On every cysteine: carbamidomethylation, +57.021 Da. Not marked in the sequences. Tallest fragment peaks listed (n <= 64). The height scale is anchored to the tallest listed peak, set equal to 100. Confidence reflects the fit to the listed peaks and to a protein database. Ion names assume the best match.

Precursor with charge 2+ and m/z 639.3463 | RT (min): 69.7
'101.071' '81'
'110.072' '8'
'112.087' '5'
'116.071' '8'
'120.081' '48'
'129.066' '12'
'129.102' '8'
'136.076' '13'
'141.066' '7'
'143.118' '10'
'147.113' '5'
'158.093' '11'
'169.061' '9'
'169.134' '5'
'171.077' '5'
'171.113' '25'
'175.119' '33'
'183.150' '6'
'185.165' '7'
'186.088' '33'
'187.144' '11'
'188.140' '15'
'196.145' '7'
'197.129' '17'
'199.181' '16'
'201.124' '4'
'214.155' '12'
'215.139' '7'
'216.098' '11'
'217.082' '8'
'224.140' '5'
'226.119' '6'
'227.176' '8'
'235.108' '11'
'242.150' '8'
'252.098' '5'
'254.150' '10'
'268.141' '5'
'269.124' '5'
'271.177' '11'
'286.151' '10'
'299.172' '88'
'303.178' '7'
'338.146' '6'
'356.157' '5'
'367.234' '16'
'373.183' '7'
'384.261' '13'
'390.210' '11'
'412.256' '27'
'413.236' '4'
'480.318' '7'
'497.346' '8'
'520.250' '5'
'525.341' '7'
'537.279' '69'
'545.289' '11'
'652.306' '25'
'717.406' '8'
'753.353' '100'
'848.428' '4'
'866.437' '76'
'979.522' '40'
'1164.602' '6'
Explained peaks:
m/z 175.12: y1 +R
m/z 303.18: y2 +Q
m/z 390.21: y3 +S
m/z 537.28: y4 +F
m/z 652.31: y5 +D
m/z 753.35: y6 +T
m/z 866.44: y7 +I
m/z 979.52: y8 +L
m/z 1164.60: y10 +GQ
m/z 171.11: b2 +LG
m/z 299.17: b3 +Q
m/z 412.26: b4 +L
m/z 525.34: b5 +I
m/z 158.09: y1-NH3
m/z 286.15: y2-NH3
m/z 373.18: y3-NH3
m/z 520.25: y4-NH3
m/z 848.43: y7-H2O
m/z 545.29: y9-H2O²⁺
m/z 143.12: a2
m/z 271.18: a3
m/z 384.26: a4
m/z 497.35: a5
m/z 186.09: internal GQ
m/z 187.14: internal IT-CO
m/z 197.13: internal IT-H2O
m/z 199.18: internal LI-CO
m/z 214.16: internal QL-CO
m/z 215.14: internal IT
m/z 216.10: internal SQ
m/z 217.08: internal TD
m/z 227.18: internal LI
m/z 235.11: internal FS
m/z 242.15: internal QL
m/z 101.07: immonium Q
m/z 112.09: immonium R-NH3
m/z 120.08: immonium F
First choice: LGQLITDFSQR (confident, 99%)
Modifications: none
Intensity explained: 82%
Precursor neutral mass: 1276.678 Da

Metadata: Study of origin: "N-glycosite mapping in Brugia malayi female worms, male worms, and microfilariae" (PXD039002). Origin (species): Brugia malayi. Proteins were proteolysed with trypsin. Acquired on Q Exactive with HCD.